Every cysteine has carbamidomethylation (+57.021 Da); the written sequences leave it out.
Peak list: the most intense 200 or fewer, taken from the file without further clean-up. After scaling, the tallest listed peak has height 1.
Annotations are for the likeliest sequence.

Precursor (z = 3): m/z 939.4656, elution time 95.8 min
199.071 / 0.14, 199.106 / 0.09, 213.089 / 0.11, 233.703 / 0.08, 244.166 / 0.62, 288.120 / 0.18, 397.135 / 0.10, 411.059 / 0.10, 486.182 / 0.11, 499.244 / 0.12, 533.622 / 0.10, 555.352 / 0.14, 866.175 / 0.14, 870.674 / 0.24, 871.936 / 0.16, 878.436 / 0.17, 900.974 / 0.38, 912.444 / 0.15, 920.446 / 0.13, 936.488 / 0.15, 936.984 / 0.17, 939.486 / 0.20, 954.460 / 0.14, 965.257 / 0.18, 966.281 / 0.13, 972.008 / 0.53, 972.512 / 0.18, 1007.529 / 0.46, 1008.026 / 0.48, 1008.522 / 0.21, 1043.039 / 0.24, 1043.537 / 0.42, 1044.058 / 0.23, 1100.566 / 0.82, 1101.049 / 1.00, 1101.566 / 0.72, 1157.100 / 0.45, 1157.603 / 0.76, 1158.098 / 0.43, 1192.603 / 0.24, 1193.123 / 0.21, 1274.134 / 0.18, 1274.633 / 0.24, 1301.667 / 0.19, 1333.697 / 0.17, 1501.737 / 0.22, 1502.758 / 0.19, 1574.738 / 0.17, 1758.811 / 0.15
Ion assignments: 244.166 (y_2 +PK); 555.352 (y_5 +PTL); 1301.667 (y_11); 1501.737 (y_13 +AE); 900.974 (y_16++ +LSV); 936.488 (y_17++ +A); 972.008 (y_18++ +A); 1007.529 (y_19++ +A); 1043.039 (y_20++ +A); 1100.566 (y_21++ +D); 1157.100 (y_22++ +L); 1192.603 (y_23++ +A); 199.071 (b_2-H2O); 486.182 (b_5-H2O); 199.106 (PT internal); 288.120 (SEA internal); 936.984 (y_17++ iso1); 972.512 (y_18++ iso1); 1008.026 (y_19++ iso1); 1008.522 (y_19++ iso2); 1043.537 (y_20++ iso1); 1157.603 (y_22++ iso1); 1158.098 (y_22++ iso2)
First choice: ESSEALDAAAALSVAECVERMAPTLPK, fairly high
Molecular formula: C118H198N32O43S2; Error: +0.6 ppm; Matched intensity: 58%; Backbone bonds with an ion: 12 of 26; Species: Homo sapiens; Order not shown by the fragments: E1-E4, L12-V14, A15-E16, C17-A22, P23-L25, P26-K27

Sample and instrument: Organism(s): Homo sapiens. Conditions of this sample: strain: U2OS; treatment: hydroxyurea; time: 24 h; extract: His10-SUMO-2 conjugate purification (denaturing). Digestion: trypsin. The fragmentation method was HCD.